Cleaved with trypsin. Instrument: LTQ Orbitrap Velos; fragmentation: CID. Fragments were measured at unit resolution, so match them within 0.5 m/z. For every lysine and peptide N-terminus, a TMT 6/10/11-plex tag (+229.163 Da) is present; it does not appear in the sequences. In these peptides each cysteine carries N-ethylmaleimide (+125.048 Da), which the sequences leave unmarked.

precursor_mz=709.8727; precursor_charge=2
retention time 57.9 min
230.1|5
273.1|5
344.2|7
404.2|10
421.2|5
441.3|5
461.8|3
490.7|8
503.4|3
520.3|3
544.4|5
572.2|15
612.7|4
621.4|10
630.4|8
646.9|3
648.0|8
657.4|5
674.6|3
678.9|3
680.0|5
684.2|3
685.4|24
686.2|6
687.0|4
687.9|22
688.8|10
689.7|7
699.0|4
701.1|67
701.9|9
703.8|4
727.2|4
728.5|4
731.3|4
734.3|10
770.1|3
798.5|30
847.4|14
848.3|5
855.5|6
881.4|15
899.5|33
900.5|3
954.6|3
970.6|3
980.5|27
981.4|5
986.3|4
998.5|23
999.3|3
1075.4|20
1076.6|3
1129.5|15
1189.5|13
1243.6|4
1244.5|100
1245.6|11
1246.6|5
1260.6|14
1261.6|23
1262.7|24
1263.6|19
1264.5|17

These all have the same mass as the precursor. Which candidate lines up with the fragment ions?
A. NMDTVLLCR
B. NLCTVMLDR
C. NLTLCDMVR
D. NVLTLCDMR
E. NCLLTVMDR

NCLLTVMDR, candidate E. Ion types: b and y; matched: 4 for A, 6 for B, 5 for C, 7 for D and 14 for E.

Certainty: confident
Fragment annotation: y2-17 (273.1), b1 (344.2), y3 (421.2), y4 (520.3), a2 (544.4), b2 (572.2), y5 (621.4), a3 (657.4), b3 (685.4), b3+i (686.2), prec-18(2+) (701.1), y6 (734.3), b4 (798.5), y7 (847.4), y7+i (848.3), b5-18 (881.4), b5 (899.5), b5+i (900.5), b6-18 (980.5), b6 (998.5), b6+i (999.3), y8 (1075.4), y8+i (1076.6), b7 (1129.5), b8 (1244.5), b8+i (1245.6)